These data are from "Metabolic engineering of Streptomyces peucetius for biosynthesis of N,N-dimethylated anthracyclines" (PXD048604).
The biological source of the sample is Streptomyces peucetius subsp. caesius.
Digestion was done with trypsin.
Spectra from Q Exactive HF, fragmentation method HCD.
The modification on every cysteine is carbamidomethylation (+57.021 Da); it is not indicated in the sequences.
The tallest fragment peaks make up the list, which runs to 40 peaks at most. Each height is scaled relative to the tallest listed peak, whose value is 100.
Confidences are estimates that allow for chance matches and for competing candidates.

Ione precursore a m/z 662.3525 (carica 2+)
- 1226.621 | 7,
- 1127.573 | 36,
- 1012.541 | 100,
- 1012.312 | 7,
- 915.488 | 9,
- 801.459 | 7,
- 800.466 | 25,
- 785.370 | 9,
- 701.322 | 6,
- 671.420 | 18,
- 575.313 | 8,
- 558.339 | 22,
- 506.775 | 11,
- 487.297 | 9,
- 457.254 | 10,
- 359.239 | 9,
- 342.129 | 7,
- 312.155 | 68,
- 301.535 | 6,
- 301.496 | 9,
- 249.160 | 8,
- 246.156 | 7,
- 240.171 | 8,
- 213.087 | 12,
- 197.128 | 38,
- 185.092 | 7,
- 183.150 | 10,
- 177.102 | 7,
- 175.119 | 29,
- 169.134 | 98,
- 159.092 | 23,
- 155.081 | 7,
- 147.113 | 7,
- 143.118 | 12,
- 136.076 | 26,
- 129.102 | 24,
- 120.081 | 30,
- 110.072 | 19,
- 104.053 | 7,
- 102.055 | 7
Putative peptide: PVDPDELAQLAR
Confidence: firm, 99%
PTMs: none
Theoretical neutral mass: 1322.6830 Da
Error: +5.6 ppm
Protein: Chorismate synthase (aroC, A0ABY6I2N3)
Protein's organism: Streptomyces peucetius
Neutral mass: 1322.690 Da
Peptide ends: one end was not made by the enzyme
Residues whose order the peaks leave open: P1-V2
Fragment annotation: imm E 102.055; a2 169.134; y1 175.119; int. DP-CO 185.092; b2 197.128; int. DP 213.087; y2 246.156; b3 312.155; int. PDE 342.129; y3 359.239; y4 487.297; y9^2 506.775; y5 558.339; y6 671.420; y7 800.466; y8 915.488; y9 1012.541; y10 1127.573